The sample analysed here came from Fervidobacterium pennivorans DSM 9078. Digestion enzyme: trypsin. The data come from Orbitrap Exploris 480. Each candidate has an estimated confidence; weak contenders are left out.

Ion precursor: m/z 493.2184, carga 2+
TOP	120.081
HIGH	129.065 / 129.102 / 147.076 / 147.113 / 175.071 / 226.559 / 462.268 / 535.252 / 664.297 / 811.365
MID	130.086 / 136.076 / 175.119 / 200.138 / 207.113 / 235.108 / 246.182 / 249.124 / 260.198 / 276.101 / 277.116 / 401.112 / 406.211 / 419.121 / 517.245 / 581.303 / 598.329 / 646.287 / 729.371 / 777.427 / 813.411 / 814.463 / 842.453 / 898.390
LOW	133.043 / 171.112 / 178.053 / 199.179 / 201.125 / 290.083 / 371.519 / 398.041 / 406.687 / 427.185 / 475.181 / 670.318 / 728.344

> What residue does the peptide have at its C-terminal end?
That is lysine (K).

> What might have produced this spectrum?
SSFEEC(+57.02)VK
Probability: 99%

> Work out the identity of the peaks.
147.113 [y1], 246.182 [y2], 406.211 [y3], 535.252 [y4], 664.297 [y5], 811.365 [y6], 898.390 [y7], 175.071 [b2], 129.102 [y1-H2O], 130.086 [y1-NH3], 517.245 [y4-H2O], 646.287 [y5-H2O], 147.076 [a2], 207.113 [internal-SF-CO], 235.108 [internal-SF], 249.124 [internal-FE-CO], 277.116 [internal-FE], 290.083 [internal-EC(+57.02)], 401.112 [internal-EEC(+57.02)-H2O], 419.121 [internal-EEC(+57.02)], 120.081 [imm(F)], 133.043 [imm(C(cam))]

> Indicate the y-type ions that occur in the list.
y1, y2, y3, y4, y5, y6 and y7.

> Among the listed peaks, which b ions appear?
b2.

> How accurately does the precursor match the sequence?
The mass error is 0.0 ppm, as the calculated m/z is 493.2184.

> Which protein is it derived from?
ABC-type multidrug transport system, ATPase and permease component (Ferpe_1073, H9UCD6), residues 188 to 195.